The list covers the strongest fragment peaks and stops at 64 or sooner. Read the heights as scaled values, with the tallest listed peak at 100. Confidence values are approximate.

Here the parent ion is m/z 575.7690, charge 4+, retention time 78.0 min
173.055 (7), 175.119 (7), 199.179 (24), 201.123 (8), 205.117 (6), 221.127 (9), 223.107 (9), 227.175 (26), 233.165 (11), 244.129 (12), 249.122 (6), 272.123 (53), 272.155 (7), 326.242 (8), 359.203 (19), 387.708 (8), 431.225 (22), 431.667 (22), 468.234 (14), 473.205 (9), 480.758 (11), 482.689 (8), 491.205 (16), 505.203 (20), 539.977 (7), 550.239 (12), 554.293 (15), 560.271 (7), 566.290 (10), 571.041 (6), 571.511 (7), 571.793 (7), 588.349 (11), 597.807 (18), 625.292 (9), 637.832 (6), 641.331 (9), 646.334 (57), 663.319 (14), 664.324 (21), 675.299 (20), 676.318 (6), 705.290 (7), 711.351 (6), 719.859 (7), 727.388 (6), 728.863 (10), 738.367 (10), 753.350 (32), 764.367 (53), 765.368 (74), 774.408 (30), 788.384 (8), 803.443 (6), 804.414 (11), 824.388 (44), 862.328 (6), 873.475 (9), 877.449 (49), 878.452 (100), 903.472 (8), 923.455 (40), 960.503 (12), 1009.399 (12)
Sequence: YM(+15.99)HHYNFPSFSVGETKPSR
Confidence: 99%
PTMs: oxidation on M2 | Elemental formula: C104H146N28O30S | Monoisotopic mass: 2299.0480 Da | Share of listed intensity explained: 28% | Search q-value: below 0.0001 | Neutral mass: 2299.047 Da | Order not shown by the fragments: Y1-N6, G13-E14, T15-K16, P17-S18
Fragment assignments:
  175.119 y1
  244.129 SVG internal
  359.203 y3
  387.708 y7++
  431.225 y12+++
  431.667 b6++
  480.758 y9++
  505.203 b7++
  554.293 y10++
  571.511 precursor-NH3++++
  588.349 y5
  597.807 y11++
  646.334 y12++
  705.290 b11-H2O++
  711.351 y13-NH3++
  774.408 y7
  862.328 b6
  873.475 y8
  960.503 y9
  1009.399 b7

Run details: Conditions of this sample: material: cell lysate; treatment: vehicle (DMSO); time: 4 h. Enzyme: trypsin. Instrument of acquisition: Orbitrap Fusion.